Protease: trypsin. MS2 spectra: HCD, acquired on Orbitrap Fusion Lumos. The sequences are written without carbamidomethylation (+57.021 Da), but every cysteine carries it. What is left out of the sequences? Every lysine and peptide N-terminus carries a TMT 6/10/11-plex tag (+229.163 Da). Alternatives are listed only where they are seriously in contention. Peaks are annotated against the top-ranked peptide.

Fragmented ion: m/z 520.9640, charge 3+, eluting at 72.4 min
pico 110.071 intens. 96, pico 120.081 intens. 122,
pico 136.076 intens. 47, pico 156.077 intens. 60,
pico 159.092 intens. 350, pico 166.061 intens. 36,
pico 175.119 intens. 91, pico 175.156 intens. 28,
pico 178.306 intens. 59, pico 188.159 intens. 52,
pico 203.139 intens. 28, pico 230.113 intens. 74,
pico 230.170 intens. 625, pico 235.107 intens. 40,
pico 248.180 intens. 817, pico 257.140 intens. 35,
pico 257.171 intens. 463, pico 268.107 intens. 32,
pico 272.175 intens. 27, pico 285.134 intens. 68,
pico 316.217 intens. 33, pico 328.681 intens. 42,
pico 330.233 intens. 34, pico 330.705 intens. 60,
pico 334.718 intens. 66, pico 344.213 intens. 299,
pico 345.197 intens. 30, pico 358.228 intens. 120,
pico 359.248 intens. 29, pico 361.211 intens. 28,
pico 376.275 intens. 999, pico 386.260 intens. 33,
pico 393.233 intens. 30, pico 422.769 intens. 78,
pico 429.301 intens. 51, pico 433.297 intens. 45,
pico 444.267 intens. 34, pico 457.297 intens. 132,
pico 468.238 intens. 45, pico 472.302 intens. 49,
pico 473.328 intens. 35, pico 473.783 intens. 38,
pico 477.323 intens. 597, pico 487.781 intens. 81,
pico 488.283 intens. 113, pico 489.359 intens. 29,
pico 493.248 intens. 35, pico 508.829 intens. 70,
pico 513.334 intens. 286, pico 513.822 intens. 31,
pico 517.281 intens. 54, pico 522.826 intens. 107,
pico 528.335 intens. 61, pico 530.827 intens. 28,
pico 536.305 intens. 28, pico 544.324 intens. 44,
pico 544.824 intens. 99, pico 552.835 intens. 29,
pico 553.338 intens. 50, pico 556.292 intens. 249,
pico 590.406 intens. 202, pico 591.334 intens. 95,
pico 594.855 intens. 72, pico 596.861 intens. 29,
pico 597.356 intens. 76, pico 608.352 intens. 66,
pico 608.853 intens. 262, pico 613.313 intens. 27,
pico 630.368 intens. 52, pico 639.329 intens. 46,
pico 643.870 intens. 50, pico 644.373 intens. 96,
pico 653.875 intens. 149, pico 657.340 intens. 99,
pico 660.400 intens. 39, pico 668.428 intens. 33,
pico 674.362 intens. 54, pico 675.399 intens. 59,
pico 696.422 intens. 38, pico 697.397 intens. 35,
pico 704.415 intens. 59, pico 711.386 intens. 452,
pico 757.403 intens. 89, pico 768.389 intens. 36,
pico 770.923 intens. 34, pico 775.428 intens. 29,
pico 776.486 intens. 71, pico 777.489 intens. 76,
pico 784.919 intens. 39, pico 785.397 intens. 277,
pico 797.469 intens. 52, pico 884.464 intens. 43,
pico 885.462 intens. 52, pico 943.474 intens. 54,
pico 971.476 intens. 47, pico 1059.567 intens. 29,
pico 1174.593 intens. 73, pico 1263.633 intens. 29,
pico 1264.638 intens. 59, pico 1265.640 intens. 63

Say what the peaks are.
y1+ +K at 376.275; y2+ +T at 477.323; y3+ +I at 590.406; y4+ +W at 776.486; b1+ +N at 344.213; b3+ +PD at 556.292; b4+ +T at 657.340; b5+ +Q at 785.397; b6+ +W at 971.476; y1-NH3+ at 359.248; y5-NH3++ at 444.267; b4-H2O+ at 639.329; a1+ at 316.217; a5+ at 757.403; imm(W) at 159.092; tag ion at 230.170

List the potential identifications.
NPDTQWITK
Confidence: secure, 99%

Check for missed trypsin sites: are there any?
None were missed.

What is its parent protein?
Large ribosomal subunit protein eL15 (Rpl15, Q9CZM2), residues 145 to 153.

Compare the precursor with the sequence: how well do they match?
Theoretical m/z = 520.9644, thus error = -0.7 ppm.

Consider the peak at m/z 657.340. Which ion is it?
The ion observed at m/z 657.340 is b4+. It represents the first 4 residues (NPDT), charge 1+.